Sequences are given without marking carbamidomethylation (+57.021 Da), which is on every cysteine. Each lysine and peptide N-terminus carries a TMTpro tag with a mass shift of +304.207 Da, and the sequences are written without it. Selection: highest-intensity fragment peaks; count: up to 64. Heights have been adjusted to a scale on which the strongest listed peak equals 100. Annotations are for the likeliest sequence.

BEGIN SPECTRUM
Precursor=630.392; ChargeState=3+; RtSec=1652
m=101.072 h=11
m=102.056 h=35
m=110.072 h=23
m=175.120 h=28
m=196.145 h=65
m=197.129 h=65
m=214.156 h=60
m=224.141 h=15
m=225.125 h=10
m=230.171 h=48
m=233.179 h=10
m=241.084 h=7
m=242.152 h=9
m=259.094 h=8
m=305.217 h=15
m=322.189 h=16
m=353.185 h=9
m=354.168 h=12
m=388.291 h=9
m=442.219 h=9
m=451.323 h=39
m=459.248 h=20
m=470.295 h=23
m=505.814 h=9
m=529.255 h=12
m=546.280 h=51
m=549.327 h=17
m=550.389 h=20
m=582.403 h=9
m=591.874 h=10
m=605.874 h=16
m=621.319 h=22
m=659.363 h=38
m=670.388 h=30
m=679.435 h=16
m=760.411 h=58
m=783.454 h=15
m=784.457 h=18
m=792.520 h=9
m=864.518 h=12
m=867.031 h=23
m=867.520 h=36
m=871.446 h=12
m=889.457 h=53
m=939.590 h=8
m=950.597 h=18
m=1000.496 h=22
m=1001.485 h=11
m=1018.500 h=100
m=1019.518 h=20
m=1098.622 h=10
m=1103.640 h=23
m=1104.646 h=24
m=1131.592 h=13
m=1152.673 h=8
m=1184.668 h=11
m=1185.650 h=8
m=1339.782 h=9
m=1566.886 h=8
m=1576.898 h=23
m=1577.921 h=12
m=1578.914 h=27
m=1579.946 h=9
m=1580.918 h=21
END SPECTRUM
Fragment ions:
mz,ion
451.323,y1
102.056,Imm-E
670.388,b7(2+)
470.295,b3(2+)
550.389,y2
950.597,y6
549.327,b5(2+)
605.874,b6(2+)
679.435,y3
305.217,cleaved tag
1339.782,b7
792.520,y4
505.814,b4(2+)
939.590,b3
Rank 1: KSDASLEVK
Reliability: 0.99
Calculated monoisotopic mass: 1888.1451 Da
Backbone bonds with an ion: 6 of 8
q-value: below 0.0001
Protein: MAP7 domain-containing protein 2 (Map7d2, A2AG50)
Taxon: Mus musculus

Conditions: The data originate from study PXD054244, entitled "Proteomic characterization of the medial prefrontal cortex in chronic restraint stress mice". Sample source (organism): Mus musculus. Sample details: material: medial prefrontal cortex. The digestion used trypsin. Spectra were acquired on Orbitrap Fusion Lumos.